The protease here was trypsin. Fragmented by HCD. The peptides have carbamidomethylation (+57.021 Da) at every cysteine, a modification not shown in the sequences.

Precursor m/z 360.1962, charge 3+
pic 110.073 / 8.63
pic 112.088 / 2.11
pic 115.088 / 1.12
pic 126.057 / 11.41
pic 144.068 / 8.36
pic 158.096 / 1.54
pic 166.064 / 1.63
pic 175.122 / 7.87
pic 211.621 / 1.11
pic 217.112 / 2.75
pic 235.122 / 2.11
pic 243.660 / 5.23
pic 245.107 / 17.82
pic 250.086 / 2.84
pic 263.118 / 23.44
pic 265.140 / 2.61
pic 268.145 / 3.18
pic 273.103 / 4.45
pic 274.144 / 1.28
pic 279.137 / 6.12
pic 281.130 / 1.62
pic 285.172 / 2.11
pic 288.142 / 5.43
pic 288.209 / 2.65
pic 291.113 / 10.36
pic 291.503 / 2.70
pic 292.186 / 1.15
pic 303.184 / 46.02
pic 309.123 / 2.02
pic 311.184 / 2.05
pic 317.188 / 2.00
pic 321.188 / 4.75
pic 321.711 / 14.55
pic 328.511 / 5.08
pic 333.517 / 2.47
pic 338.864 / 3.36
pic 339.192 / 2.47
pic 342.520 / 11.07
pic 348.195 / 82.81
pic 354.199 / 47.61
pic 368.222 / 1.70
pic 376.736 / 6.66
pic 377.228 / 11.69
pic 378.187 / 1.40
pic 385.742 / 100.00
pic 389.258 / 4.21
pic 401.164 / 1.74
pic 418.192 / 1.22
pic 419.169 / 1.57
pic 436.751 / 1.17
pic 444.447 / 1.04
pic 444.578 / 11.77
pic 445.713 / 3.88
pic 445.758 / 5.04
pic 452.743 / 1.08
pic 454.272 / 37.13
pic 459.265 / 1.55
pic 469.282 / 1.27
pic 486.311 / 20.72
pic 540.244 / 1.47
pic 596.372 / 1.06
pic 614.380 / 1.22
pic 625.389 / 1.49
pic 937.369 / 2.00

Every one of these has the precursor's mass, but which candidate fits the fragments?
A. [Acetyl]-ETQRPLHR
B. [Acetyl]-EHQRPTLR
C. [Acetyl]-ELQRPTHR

It is B, [Acetyl]-EHQRPTLR. Compare the matched b and y ions: 6 for A, 9 for B and 3 for C.

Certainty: secure, 99%
Explained peaks:
immonium H	110.07
immonium R-NH3	112.09
a1	144.07
y1-NH3	158.10
y1	175.12
y4 2+	243.66
a2	281.13
internal QR	285.17
b4-H2O 2+	288.14
y2	288.21
b2-H2O	291.11
y7 3+	303.18
b2	309.12
y5 2+	321.71
p-H2O 3+	354.20
y6-H2O 2+	376.74
y6-NH3 2+	377.23
y6 2+	385.74
y3	389.26
b3-H2O	419.17
y7-NH3 2+	445.76
b7 2+	452.74
y7 2+	454.27
y4-NH3	469.28
y4	486.31
y5-NH3	625.39